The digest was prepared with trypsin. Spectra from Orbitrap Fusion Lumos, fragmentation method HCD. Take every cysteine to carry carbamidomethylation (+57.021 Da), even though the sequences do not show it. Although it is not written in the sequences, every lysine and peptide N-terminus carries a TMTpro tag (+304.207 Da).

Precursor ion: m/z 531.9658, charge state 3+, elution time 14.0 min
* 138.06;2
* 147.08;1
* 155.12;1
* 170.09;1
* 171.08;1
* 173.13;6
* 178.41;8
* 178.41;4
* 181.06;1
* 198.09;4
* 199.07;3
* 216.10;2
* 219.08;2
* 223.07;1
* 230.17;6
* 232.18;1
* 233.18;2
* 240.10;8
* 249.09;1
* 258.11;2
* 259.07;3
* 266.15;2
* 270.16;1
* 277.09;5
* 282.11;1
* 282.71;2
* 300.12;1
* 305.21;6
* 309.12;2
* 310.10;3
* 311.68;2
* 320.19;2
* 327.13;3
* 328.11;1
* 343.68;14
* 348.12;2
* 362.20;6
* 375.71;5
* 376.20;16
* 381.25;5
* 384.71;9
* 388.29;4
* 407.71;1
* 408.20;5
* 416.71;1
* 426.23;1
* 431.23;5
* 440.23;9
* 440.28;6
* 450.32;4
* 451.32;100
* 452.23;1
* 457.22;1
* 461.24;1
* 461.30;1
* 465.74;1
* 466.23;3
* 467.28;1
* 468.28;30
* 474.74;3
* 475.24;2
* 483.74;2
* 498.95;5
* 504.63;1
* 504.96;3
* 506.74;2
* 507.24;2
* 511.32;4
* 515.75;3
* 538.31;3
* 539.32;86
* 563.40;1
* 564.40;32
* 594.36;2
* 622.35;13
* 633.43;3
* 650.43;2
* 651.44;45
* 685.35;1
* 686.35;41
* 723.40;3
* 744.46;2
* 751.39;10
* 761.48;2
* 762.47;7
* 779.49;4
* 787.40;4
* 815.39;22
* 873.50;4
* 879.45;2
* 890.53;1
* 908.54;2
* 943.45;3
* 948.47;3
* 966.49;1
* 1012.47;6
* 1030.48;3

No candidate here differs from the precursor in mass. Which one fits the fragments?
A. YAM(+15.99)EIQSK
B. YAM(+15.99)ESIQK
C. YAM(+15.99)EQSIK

The peptide is YAM(+15.99)EQSIK (C). b and y ions matched: 7 for A, 7 for B and 12 for C.

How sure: 99%
Ion assignments: y_1 +K = 451.32 | y_2 +I = 564.40 | y_2++ = 282.71 | y_3 +S = 651.44 | y_4 +Q = 779.49 | y_5 +E = 908.54 | b_1 +Y = 468.28 | b_2 +A = 539.32 | b_3 +M(+15.99) = 686.35 | b_4 +E = 815.39 | b_5 +Q = 943.45 | b_6 +S = 1030.48 | y_3-H2O = 633.43 | y_4-H2O = 761.48 | y_4-NH3 = 762.47 | y_4-H2O++ = 381.25 | y_5-H2O = 890.53 | b_3-CH4SO = 622.35 | b_4-CH4SO = 751.39 | b_5-CH4SO = 879.45 | b_6-CH4SO = 966.49 | b_6-H2O = 1012.47 | a_1 = 440.28 | a_2 = 511.32 | a_4 = 787.40 | int(QS-H2O) = 198.09 | int(QS) = 216.10 | int(AM(+15.99)) = 219.08 | int(EQ-H2O) = 240.10 | int(M(+15.99)E-CO) = 249.09 | int(EQ) = 258.11 | int(M(+15.99)E-H2O) = 259.07 | int(M(+15.99)E) = 277.09 | int(AM(+15.99)E) = 348.12 | intact tag = 305.21